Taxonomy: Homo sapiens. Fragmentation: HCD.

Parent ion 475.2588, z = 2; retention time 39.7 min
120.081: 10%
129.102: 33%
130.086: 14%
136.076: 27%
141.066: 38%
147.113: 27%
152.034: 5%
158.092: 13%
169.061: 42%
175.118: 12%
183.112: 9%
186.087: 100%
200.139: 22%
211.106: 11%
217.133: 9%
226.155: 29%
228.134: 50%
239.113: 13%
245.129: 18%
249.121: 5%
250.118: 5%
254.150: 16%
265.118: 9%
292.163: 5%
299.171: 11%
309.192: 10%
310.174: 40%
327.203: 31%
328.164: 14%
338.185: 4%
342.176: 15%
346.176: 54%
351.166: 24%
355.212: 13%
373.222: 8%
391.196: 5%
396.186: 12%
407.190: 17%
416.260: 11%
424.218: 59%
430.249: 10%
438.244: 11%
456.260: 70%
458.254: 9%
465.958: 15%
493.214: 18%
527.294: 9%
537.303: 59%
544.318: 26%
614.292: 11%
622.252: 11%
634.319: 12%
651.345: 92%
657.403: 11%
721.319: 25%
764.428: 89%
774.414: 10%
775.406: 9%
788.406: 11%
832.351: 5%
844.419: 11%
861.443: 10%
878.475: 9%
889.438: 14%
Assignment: ANLNINYK [99%]
Modifications: none; Elemental formula: C42H68N12O13; Monoisotopic mass: 948.5029 Da; Bond coverage: 7 of 7; Protein: Acyl-coenzyme A thioesterase THEM4 (THEM4, Q5T1C6); Position in protein: 178-185; Taxon: Homo sapiens; Observed mass: 948.503 Da
Identified fragments: y1-H2O at 129.102, y1-NH3 at 130.086, imm(Y) at 136.076, y1 at 147.113, a2 at 158.092, b2-NH3 at 169.061, b2 at 186.087, internal NL-CO at 200.139, internal NL at 228.134, y2-H2O at 292.163, b3 at 299.171, y2 at 310.174, internal NLN at 342.176, internal INY at 391.196, b4-NH3 at 396.186, y3-NH3 at 407.190, y3 at 424.218, y4 at 537.303, y5-NH3 at 634.319, y5 at 651.345, y6 at 764.428, y7-NH3 at 861.443, y7 at 878.475